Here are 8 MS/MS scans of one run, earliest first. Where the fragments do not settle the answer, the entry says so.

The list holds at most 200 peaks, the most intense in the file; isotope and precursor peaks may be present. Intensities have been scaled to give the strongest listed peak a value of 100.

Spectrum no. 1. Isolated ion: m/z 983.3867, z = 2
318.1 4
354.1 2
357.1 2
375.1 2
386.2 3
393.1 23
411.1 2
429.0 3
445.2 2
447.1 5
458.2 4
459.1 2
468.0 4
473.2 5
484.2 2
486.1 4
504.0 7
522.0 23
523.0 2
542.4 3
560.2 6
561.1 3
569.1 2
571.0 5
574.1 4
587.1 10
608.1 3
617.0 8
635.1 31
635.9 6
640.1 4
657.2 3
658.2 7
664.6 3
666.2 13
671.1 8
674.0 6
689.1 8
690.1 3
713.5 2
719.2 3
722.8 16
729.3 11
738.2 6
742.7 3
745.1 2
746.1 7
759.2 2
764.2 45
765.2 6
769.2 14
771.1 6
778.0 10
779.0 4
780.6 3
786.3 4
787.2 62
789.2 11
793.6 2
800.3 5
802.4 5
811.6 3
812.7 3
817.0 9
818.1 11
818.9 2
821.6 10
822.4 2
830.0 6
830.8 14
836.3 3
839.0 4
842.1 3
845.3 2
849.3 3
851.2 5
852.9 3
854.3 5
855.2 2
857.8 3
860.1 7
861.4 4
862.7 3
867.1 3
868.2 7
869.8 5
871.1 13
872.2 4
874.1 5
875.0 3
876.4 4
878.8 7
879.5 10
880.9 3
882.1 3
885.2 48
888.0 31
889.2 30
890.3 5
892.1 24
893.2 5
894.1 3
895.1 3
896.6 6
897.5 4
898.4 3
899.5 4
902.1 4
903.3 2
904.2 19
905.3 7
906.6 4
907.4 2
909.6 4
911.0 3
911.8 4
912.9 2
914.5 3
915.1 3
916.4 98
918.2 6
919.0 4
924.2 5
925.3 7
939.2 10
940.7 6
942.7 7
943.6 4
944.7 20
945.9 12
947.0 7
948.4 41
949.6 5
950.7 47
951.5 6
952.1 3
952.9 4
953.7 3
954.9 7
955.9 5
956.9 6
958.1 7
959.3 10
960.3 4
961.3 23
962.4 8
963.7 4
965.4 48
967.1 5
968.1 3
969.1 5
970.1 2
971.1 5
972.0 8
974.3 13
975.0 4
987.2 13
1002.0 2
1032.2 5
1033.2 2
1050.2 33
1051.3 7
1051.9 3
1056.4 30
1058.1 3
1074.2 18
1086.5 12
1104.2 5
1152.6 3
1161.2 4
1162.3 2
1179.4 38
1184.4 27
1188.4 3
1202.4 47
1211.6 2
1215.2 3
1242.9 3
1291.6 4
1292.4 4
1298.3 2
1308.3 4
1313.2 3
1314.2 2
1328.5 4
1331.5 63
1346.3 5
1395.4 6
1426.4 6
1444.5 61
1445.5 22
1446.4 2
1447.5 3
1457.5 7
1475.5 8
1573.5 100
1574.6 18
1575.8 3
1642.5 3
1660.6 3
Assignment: (tmt)-SS(ph)SSEEASQELESDDG (50%) or (tmt)-SSS(ph)SEEASQELESDDG (40%) or (tmt)-S(ph)SSSEEASQELESDDG (10%)
Fragment annotation for the first candidate: 386.2 -> b2-H3PO4 | 393.1 -> y4 | 473.2 -> b3-H3PO4 | 522.0 -> y5 | 523.0 -> y5 isotope | 560.2 -> b4-H3PO4 | 561.1 -> b4-H3PO4 isotope | 617.0 -> y6-H2O | 635.1 -> y6 | 635.9 -> y6 isotope | 640.1 -> b4-H2O | 658.2 -> b4 | 759.2 -> a5 | 764.2 -> y7 | 765.2 -> y7 isotope | 769.2 -> b5-H2O | 787.2 -> b5 | 892.1 -> y8 | 893.2 -> y8 isotope | 916.4 -> b6 | 959.3 -> a7 | 961.3 -> y9-H2O | 962.4 -> y9-H2O isotope | 974.3 -> prec-H2O++ | 987.2 -> b7 | 1050.2 -> y10 | 1051.3 -> y10 isotope | 1056.4 -> b8-H2O | 1074.2 -> b8 | 1179.4 -> y11 | 1184.4 -> b9-H2O | 1202.4 -> b9 | 1331.5 -> b10 | 1395.4 -> y13 | 1444.5 -> b11 | 1445.5 -> b11 isotope | 1475.5 -> b12-H3PO4 | 1573.5 -> b12 | 1574.6 -> b12 isotope | 1660.6 -> b13

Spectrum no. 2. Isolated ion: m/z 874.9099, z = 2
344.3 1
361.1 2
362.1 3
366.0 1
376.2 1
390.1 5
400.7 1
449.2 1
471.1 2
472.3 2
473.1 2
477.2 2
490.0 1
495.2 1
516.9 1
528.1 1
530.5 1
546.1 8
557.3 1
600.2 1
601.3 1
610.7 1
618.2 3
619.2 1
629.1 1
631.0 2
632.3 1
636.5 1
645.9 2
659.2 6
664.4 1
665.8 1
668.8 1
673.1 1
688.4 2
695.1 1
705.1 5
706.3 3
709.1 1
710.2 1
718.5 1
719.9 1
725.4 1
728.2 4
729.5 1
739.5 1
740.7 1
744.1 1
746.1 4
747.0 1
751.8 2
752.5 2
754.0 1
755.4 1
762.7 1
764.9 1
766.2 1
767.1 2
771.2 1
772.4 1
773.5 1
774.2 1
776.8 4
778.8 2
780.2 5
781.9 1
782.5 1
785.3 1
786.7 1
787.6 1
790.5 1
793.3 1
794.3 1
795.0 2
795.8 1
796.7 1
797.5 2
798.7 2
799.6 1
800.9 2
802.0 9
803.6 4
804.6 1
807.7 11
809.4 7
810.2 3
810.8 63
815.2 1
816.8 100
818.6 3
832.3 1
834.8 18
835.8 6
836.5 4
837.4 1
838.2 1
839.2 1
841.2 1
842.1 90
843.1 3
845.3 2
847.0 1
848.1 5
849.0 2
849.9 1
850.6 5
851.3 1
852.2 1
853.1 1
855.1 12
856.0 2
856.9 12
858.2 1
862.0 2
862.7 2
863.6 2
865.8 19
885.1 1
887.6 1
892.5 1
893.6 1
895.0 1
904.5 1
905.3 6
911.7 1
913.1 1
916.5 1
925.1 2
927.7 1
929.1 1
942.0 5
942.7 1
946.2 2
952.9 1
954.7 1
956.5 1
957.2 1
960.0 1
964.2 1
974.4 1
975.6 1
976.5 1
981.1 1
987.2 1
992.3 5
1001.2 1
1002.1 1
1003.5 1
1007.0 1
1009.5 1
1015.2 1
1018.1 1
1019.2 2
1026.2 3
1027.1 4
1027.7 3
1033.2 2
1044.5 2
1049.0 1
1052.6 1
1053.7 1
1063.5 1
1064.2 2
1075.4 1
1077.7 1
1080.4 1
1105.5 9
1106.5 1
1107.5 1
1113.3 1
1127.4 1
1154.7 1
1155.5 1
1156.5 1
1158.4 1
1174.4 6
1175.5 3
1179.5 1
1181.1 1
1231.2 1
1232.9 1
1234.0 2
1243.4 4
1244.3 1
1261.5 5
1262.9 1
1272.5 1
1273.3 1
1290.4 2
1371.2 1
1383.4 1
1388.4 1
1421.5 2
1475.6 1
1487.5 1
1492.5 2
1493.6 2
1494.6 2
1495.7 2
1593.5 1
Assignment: (tmt)-C(cam)SS(ph)LSSLSQEVSR (90%) or (tmt)-C(cam)S(ph)SLSSLSQEVSR (5%)
Fragment annotation for the first candidate: 362.1 -> a1 | 390.1 -> b1 | 546.1 -> b3-H3PO4 | 618.2 -> y5 | 619.2 -> y5 isotope | 659.2 -> b4-H3PO4 | 705.1 -> y6 | 706.3 -> y6 isotope | 865.8 -> prec-H2O++ | 905.3 -> y8 | 992.3 -> y9 | 1105.5 -> y10 | 1106.5 -> y10 isotope | 1174.4 -> y11-H3PO4 | 1175.5 -> y11-H3PO4 isotope | 1261.5 -> y12-H3PO4

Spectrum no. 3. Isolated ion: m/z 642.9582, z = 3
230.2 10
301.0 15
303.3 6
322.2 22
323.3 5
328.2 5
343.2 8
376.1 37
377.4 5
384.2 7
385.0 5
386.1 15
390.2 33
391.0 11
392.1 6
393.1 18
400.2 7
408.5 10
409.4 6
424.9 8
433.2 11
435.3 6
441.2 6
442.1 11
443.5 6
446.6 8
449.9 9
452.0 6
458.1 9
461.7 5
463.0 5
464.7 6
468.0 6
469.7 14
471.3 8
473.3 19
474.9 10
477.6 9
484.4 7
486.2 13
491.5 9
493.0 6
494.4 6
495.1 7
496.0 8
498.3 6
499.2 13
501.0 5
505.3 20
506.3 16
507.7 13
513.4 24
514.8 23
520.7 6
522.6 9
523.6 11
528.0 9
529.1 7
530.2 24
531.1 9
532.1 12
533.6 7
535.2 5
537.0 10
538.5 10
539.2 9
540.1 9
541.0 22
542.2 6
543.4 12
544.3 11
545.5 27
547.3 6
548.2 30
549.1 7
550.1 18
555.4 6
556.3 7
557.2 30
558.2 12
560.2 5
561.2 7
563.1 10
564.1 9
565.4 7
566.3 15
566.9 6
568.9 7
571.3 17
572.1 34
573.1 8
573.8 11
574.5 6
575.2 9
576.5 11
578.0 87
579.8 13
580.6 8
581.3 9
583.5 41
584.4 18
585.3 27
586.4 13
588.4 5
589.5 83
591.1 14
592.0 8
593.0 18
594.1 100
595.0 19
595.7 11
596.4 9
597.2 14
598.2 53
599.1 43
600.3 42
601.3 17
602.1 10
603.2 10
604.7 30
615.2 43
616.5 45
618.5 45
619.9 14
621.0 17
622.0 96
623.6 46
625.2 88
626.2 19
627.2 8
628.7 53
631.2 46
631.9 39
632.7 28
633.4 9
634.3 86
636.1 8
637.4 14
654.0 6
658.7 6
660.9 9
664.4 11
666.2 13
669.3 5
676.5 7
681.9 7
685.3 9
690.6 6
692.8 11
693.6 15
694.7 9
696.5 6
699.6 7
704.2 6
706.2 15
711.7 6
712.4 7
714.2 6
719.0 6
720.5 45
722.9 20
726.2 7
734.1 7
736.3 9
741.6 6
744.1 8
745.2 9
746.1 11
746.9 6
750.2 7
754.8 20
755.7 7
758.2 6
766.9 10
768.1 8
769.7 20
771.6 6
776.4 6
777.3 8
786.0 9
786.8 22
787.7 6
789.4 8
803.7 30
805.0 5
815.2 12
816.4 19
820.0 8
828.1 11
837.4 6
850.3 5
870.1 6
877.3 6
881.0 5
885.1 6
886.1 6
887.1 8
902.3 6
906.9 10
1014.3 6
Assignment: (tmt)-SFS(ph)LASSGNS(ph)PISQR (35%) or (tmt)-S(ph)FSLASSGNS(ph)PISQR (20%) or (tmt)-SFS(ph)LAS(ph)SGNSPISQR (10%) or (tmt)-SFS(ph)LASS(ph)GNSPISQR (10%) or something unlisted (25%)
Fragment annotation for the first candidate: 390.2 -> y3 | 391.0 -> y3 isotope | 469.7 -> y8++ | 474.9 -> b8-H3PO4++ | 513.4 -> y9++ | 557.2 -> y10++ | 603.2 -> a3 | 615.2 -> b10-H3PO4++ | 631.2 -> b3 | 669.3 -> y6-H3PO4 | 720.5 -> b12-H3PO4++ | 803.7 -> b13-H2O++ | 902.3 -> b6

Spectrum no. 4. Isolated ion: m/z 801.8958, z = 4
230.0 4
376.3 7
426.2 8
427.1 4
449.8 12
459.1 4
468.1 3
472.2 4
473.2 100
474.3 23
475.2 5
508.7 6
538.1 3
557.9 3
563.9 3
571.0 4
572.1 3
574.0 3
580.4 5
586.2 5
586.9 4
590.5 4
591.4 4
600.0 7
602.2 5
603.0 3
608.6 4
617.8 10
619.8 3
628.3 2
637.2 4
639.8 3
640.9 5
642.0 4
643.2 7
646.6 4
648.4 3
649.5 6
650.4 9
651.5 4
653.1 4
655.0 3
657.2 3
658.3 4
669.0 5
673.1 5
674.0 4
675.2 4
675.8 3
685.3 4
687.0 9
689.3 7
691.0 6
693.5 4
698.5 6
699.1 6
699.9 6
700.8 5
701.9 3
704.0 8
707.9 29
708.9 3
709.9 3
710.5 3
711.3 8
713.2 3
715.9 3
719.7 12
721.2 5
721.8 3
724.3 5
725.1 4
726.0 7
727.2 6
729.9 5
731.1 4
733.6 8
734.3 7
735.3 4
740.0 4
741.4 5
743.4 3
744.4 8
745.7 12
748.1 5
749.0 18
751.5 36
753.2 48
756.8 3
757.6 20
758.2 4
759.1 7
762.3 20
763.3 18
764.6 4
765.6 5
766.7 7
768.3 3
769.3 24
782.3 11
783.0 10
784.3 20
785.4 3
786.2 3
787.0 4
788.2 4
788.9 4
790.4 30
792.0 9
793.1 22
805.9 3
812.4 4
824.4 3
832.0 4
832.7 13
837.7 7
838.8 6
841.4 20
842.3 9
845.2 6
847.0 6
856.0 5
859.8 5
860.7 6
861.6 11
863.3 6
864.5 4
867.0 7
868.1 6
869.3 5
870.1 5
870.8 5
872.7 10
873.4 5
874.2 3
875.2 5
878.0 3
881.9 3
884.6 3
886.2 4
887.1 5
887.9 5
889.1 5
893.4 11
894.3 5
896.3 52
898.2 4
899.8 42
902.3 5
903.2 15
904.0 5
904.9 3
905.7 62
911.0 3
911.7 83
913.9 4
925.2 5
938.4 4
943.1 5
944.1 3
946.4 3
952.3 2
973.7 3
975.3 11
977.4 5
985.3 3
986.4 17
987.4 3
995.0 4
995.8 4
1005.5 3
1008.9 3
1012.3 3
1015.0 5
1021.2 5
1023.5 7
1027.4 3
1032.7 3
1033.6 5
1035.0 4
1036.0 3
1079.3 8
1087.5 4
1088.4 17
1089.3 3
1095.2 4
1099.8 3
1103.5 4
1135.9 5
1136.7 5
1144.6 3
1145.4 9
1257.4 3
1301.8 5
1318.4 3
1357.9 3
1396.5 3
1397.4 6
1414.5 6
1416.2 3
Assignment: (tmt)-TASISSS(ph)PSEGTPAVGSYGC(cam)TPQSLPK(tmt) (35%) or (tmt)-TASISSSPSEGT(ph)PAVGSYGC(cam)TPQSLPK(tmt) (20%) or (tmt)-TASISSSPS(ph)EGTPAVGSYGC(cam)TPQSLPK(tmt) (15%) or (tmt)-TASISS(ph)SPSEGTPAVGSYGC(cam)TPQSLPK(tmt) (10%) or something unlisted (20%)
Fragment annotation for the first candidate: 376.3 -> y1 | 449.8 -> y6++ | 473.2 -> y2 | 474.3 -> y2 isotope | 689.3 -> b5 | 762.3 -> y12++ | 783.0 -> b14-H2O++ | 792.0 -> b14++ | 832.7 -> b15-H2O++ | 841.4 -> b15++ | 896.3 -> y15++ | 975.3 -> y17++

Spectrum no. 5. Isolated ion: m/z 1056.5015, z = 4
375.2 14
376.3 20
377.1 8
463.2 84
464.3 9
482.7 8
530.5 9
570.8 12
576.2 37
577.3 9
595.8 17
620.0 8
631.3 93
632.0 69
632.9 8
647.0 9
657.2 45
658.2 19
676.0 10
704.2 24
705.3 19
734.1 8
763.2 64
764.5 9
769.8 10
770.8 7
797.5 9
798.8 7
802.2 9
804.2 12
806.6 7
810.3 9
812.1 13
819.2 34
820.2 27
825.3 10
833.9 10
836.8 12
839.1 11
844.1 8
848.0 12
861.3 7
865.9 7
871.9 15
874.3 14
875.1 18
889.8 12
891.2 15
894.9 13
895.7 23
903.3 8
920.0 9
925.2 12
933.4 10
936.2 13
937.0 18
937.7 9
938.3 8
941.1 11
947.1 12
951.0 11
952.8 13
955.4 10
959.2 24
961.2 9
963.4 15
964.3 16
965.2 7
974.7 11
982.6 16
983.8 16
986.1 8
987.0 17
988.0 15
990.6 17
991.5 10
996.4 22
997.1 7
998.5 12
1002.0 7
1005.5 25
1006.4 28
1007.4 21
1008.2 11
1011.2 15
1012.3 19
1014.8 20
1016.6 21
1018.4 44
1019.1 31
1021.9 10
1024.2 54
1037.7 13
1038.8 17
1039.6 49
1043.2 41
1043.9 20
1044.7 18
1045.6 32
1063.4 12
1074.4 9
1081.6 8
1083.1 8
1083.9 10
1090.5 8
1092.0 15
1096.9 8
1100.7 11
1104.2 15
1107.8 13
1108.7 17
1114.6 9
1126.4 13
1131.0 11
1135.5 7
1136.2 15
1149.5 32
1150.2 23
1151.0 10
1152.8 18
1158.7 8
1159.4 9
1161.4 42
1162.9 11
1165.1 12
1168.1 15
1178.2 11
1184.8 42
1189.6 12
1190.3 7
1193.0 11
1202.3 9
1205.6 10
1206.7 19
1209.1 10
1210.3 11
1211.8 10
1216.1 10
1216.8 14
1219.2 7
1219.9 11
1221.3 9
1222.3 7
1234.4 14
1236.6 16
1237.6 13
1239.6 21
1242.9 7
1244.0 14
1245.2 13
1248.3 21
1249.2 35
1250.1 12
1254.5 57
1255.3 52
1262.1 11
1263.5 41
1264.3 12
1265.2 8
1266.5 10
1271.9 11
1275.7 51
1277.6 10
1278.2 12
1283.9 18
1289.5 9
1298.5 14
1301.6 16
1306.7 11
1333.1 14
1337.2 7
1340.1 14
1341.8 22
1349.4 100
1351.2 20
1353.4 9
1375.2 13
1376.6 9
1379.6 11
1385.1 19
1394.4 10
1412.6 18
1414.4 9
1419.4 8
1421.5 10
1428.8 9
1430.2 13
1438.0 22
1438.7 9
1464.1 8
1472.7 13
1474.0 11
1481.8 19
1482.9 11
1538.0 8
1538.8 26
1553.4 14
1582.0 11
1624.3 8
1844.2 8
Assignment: (tmt)-QSLVPAHPMAPPS(ph)PSTTSSNNNSSSSSNSGWDQLSK(tmt) (40%) or (tmt)-QSLVPAHPMAPPSPS(ph)TTSSNNNSSSSSNSGWDQLSK(tmt) (5%) or (tmt)-QSLVPAHPMAPPSPSTTS(ph)SNNNSSSSSNSGWDQLSK(tmt) (5%) or (tmt)-QSLVPAHPMAPPSPSTTSS(ph)NNNSSSSSNSGWDQLSK(tmt) (5%) or something unlisted (45%)
Fragment annotation for the first candidate: 463.2 -> y2 | 464.3 -> y2 isotope | 576.2 -> y3 | 577.3 -> y3 isotope | 595.8 -> b9++ | 631.3 -> b10++ | 657.2 -> b4 | 658.2 -> b4 isotope | 704.2 -> y4 | 763.2 -> b13-H3PO4++ or y12++ | 819.2 -> y5 | 825.3 -> b6 | 1005.5 -> y6 | 1043.2 -> b19-H3PO4++ | 1092.0 -> b19++ | 1107.8 -> y19++ | 1149.5 -> y8 | 1209.1 -> y21++ | 1263.5 -> y9 | 1264.3 -> y9 isotope

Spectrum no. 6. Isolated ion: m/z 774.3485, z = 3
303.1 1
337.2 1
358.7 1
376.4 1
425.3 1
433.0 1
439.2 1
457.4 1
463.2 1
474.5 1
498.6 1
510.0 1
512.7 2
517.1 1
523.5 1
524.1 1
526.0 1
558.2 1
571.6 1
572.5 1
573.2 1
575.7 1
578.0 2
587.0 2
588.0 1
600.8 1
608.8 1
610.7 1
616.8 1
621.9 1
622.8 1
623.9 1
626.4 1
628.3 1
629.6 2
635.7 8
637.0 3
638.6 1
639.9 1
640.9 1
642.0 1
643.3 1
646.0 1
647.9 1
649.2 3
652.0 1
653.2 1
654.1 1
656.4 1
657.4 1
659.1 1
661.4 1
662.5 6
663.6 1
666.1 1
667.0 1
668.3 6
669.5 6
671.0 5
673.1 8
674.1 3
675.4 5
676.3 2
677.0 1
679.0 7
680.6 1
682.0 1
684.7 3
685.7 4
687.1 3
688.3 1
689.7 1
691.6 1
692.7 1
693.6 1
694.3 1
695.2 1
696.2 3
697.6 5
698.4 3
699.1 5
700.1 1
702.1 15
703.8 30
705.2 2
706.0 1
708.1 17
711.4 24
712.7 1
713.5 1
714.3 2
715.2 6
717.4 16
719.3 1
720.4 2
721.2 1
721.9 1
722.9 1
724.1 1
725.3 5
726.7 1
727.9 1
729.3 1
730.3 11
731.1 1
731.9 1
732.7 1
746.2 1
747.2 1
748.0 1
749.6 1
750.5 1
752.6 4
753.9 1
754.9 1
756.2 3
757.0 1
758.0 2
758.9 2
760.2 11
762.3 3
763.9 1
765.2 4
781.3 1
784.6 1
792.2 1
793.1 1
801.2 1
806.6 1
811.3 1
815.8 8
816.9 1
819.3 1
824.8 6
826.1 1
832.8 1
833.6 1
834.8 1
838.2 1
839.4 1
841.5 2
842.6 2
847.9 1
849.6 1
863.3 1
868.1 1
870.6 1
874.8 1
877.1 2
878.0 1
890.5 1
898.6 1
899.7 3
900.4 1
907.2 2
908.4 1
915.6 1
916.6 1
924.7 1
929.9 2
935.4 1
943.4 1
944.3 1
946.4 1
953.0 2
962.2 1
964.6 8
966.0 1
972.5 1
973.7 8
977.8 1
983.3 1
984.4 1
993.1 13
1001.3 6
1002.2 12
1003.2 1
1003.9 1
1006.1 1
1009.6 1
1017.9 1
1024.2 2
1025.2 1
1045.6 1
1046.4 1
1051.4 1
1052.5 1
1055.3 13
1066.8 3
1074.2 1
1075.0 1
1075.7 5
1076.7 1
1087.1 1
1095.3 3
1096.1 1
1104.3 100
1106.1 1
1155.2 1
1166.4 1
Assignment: (tmt)-HS(ph)TELFMDSGFSPLC(cam)QR (60%) or (tmt)-HST(ph)ELFMDSGFSPLC(cam)QR (25%) or (tmt)-HSTELFMDS(ph)GFSPLC(cam)QR (15%)
Fragment annotation for the first candidate: 587.0 -> b8-H3PO4++ | 635.7 -> b8++ | 649.2 -> y11++ | 708.1 -> b10++ | 760.2 -> y6 | 964.6 -> y8

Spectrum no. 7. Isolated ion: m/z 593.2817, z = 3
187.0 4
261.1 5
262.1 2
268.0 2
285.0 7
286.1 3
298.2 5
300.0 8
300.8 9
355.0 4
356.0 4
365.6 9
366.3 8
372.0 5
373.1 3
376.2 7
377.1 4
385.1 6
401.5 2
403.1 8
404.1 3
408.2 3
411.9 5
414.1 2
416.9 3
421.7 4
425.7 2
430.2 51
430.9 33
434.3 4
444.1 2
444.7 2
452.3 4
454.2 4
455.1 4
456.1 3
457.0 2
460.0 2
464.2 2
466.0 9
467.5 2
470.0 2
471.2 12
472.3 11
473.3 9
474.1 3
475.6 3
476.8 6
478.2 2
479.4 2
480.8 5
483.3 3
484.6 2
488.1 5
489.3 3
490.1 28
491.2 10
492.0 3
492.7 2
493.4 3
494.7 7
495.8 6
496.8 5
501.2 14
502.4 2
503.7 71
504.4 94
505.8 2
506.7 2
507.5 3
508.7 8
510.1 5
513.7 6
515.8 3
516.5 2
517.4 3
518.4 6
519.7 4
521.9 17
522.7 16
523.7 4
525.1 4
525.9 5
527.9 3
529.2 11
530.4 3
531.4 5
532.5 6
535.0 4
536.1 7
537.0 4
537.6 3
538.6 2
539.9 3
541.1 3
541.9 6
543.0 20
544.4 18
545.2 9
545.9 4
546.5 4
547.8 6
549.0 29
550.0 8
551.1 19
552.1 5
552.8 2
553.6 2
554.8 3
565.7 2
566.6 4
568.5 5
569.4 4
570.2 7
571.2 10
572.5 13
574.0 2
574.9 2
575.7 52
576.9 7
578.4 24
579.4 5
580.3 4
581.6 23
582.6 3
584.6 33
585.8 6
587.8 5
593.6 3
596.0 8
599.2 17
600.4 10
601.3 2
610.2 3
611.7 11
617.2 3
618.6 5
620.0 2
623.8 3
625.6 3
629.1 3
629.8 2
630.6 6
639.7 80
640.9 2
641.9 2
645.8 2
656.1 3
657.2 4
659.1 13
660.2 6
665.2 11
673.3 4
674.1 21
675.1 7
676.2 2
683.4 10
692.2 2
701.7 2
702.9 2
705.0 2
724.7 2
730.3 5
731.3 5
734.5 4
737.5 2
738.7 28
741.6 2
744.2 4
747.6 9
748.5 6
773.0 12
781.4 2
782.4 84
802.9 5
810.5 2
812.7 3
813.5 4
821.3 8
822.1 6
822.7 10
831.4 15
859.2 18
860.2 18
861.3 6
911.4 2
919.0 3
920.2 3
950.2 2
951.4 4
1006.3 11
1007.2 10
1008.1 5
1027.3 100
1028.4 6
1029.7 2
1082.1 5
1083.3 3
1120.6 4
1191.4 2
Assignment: (tmt)-AAVQMEFLASSES(ph)V (75%) or (tmt)-AAVQMEFLASS(ph)ESV (15%)
Fragment annotation for the first candidate: 285.0 -> y2 | 372.0 -> b2 | 403.1 -> y4-H3PO4 | 404.1 -> y4-H3PO4 isotope | 430.2 -> b6++ | 471.2 -> b3 | 490.1 -> y5-H3PO4 | 491.2 -> y5-H3PO4 isotope | 501.2 -> y4 | 503.7 -> b7++ | 551.1 -> b8-H2O++ | 571.2 -> a4 | 599.2 -> b4 | 639.7 -> b10++ | 659.1 -> y6 | 660.2 -> y6 isotope | 730.3 -> b5 | 747.6 -> b12++ | 782.4 -> b13-H3PO4++ | 821.3 -> y8-H3PO4 | 831.4 -> a6 or b13++ | 859.2 -> b6 | 1006.3 -> b7

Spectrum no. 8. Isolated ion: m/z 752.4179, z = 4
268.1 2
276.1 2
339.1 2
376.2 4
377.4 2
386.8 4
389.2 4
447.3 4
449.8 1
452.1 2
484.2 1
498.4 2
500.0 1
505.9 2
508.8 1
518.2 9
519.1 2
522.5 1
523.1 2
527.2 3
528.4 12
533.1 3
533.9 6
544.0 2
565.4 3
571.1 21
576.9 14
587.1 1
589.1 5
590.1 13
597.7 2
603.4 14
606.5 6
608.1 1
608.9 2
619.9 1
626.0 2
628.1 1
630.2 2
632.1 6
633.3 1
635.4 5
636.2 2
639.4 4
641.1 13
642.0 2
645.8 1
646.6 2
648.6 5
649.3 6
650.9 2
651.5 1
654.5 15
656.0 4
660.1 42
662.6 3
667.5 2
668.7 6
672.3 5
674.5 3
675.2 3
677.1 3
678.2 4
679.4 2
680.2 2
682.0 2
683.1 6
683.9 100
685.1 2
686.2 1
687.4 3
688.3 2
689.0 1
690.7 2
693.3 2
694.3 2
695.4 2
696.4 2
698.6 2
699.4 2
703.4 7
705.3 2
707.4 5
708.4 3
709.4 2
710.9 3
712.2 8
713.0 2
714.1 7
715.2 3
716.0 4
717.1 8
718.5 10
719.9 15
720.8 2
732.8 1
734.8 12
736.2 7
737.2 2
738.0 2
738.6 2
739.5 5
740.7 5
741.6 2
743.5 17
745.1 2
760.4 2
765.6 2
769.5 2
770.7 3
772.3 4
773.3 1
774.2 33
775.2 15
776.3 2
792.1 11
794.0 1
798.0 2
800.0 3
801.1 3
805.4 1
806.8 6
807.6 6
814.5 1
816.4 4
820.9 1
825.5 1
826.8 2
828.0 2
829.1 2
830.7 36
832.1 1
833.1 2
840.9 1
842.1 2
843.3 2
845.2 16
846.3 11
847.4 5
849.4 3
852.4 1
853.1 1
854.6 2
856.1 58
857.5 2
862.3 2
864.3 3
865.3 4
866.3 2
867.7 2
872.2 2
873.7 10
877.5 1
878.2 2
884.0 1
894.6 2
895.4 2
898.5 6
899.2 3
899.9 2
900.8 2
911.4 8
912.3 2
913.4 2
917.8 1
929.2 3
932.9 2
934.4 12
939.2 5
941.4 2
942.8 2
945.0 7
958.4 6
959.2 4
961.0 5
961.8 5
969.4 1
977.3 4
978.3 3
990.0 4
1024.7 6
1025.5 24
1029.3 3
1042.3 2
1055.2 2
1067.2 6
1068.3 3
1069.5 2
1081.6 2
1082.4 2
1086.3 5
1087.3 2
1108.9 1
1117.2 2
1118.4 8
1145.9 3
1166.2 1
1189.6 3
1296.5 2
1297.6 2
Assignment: (tmt)-K(tmt)VS(ph)LVLEQM(ox)QPLGALAGQAELTR (99%)
Fragment annotation: 389.2 -> y3 | 518.2 -> y4 | 519.1 -> y4 isotope | 571.1 -> y5-H2O | 589.1 -> y5 | 590.1 -> b6++ | 654.5 -> b7++ | 717.1 -> y6 | 718.5 -> b8++ | 774.2 -> y7 | 775.2 -> y7 isotope | 792.1 -> b9++ | 845.2 -> y8 | 846.3 -> y8 isotope | 856.1 -> b10++ | 958.4 -> y9 | 959.2 -> y9 isotope | 1025.5 -> b14++ | 1029.3 -> y10 | 1086.3 -> y11 | 1087.3 -> y11 isotope

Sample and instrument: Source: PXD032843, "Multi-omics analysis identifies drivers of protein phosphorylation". Source species: Mus musculus. Sample details: strain: Collaborative Cross strains (mixed in multiplex); material: liver; treatment: fasted 6 hours; extract: Fe-NTA phosphopeptide enrichment; multiplexed samples: male and female mice of 58 Collaborative Cross strains plus pooled reference. Protein digestion was performed with trypsin. Fragmentation = CID. Fragment masses are of low resolution, good to about 0.5 m/z.